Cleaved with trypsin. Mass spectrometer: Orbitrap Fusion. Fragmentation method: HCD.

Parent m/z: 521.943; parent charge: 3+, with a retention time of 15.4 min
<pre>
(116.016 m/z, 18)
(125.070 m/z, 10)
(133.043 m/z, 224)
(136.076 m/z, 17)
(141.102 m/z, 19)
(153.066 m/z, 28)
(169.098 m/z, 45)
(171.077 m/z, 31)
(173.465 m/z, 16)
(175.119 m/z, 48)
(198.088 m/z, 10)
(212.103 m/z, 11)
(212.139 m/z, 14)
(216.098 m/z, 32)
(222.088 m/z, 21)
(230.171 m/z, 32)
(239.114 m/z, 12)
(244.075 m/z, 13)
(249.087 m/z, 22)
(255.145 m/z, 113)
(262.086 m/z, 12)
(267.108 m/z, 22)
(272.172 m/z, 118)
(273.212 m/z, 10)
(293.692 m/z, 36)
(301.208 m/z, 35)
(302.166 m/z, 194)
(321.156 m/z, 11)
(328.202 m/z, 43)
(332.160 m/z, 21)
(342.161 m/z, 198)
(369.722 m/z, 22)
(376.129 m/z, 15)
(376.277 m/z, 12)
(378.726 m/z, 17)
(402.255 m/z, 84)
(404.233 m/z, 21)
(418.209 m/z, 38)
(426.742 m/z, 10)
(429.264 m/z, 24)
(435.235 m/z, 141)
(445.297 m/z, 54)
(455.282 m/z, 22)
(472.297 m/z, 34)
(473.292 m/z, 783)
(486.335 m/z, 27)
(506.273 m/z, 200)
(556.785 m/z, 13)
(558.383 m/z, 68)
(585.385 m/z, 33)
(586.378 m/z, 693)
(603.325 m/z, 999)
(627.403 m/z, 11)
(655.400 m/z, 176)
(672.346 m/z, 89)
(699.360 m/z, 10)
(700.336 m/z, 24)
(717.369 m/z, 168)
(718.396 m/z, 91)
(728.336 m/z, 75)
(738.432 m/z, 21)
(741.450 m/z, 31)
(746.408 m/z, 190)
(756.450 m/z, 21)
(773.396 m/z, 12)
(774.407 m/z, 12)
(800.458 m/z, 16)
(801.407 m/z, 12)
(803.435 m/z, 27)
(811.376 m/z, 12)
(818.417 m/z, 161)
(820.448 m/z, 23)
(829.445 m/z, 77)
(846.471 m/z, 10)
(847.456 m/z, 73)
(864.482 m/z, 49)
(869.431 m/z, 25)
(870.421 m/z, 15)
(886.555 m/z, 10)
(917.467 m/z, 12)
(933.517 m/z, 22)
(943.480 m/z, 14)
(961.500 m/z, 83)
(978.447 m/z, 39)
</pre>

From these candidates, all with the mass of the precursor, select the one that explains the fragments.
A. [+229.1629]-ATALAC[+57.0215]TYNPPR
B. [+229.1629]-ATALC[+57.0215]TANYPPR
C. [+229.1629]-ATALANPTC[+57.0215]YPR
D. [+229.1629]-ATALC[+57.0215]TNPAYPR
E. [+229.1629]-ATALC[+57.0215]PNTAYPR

Select D ([+229.1629]-ATALC[+57.0215]TNPAYPR).

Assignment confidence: 0.99
Peak assignments: {"imm(C(cam))": 133.043, "imm(Y)": 136.076, "int. PA-CO": 141.102, "int. PA": 169.098, "y(1)": 175.119, "int. TN-H2O": 198.088, "int. NP": 212.103, "int. TN": 216.098, "whole tag": 230.171, "int. C[+57.0215]T-H2O": 244.075, "y(2)-NH3": 255.145, "int. C[+57.0215]T": 262.086, "y(2)": 272.172, "a(1)": 273.212, "b(1)": 301.208, "y(5)²⁺": 302.166, "int. PAY": 332.160, "int. C[+57.0215]TN": 376.129, "b(2)": 402.255, "y(3)-NH3": 418.209, "y(3)": 435.235, "a(3)": 445.297, "b(3)-H2O": 455.282, "b(3)": 473.292, "y(4)": 506.273, "a(4)": 558.383, "b(4)": 586.378, "y(5)": 603.325, "y(6)-NH3": 700.336, "y(6)": 717.369, "b(5)": 746.408, "y(7)": 818.417, "b(6)-H2O": 829.445, "b(6)": 847.456, "b(7)-H2O": 943.480, "b(7)": 961.500, "y(8)": 978.447}